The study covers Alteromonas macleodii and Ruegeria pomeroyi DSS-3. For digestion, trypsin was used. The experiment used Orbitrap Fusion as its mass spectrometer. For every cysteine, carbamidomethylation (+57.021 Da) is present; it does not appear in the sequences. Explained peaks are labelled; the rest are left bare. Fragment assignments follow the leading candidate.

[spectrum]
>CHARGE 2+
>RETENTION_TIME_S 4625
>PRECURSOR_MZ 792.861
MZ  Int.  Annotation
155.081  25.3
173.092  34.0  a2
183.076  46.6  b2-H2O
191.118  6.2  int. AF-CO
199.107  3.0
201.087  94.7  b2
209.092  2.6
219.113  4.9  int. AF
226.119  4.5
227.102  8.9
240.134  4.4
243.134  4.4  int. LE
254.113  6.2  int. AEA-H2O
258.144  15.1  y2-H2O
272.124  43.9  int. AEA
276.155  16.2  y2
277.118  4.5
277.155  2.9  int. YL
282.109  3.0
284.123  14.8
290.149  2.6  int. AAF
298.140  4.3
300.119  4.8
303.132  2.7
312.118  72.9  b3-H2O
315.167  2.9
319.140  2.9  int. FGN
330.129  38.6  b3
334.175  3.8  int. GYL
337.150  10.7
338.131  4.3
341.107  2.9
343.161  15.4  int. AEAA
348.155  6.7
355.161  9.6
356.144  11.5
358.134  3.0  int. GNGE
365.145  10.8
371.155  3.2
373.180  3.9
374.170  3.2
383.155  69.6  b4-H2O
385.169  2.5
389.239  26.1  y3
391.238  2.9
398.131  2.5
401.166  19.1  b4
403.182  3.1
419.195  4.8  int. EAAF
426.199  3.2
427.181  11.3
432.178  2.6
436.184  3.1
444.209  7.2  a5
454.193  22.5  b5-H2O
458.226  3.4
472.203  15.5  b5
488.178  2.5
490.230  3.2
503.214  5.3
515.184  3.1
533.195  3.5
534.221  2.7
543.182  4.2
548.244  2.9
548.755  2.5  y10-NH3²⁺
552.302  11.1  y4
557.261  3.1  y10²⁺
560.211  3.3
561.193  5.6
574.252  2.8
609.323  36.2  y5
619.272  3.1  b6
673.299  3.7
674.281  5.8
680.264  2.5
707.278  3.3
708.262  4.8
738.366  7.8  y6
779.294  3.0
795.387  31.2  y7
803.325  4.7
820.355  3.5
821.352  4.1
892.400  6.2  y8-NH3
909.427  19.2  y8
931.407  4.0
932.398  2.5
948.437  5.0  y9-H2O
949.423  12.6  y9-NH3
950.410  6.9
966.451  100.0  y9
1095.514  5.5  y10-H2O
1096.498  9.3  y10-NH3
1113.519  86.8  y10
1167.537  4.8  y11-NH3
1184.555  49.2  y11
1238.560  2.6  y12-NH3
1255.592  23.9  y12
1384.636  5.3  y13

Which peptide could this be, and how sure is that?
EAEAAFGNGEGYLEK, high, 99%

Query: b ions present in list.
b2, b3, b4, b5 and b6.

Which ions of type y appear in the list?
y2, y3, y4, y5, y6, y7, y8, y9, y10, y11, y12 and y13.

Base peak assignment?
m/z 966.451: y9, the last 9 residues (GNGEGYLEK), charge 1+.